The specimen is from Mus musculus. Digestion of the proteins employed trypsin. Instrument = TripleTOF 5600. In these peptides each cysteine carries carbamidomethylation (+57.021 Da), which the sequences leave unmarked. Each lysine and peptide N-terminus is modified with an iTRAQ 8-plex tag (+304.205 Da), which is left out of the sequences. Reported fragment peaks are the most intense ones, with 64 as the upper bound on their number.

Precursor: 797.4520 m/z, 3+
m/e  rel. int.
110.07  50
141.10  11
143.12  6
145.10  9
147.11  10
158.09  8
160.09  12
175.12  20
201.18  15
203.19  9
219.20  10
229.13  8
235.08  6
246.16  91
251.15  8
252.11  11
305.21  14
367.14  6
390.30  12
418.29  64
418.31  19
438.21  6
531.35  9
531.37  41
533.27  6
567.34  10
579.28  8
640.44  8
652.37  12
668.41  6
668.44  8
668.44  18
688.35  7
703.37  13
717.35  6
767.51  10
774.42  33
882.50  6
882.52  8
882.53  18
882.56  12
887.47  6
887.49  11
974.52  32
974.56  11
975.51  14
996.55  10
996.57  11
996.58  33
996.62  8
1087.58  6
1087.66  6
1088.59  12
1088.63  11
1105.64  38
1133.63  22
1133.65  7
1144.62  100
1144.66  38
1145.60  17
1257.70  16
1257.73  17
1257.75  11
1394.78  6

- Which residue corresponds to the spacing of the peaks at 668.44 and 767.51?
  The observed gap, 99.07, agrees with the residue mass of valine (V), 99.07.

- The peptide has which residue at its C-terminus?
  Arginine, symbol R.

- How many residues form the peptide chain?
  Length: 20 residues.

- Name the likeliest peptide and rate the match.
  1. ILHVDNHIGISIAGLTADAR, confident

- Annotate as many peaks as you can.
  Imm-H (110.07), y1-NH3 (158.09), y1 (175.12), y2-NH3 (229.13), y2 (246.16), internal NH (252.11), internal DNH (367.14), a1 (390.30), b1 (418.29), b2 (531.37), y5 (533.27), a3 (640.44), b9^2 (652.37), b3 (668.44), y7 (703.37), b4 (767.51), y8 (774.42), b5 (882.53), y9 (887.49), y10 (974.52), b6 (996.58), a7 (1105.64), b7 (1133.63), y12 (1144.62), y13 (1257.73), y14 (1394.78)

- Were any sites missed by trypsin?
  It has none.

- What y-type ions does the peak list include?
  y1, y2, y5, y7, y8, y9, y10, y12, y13 and y14.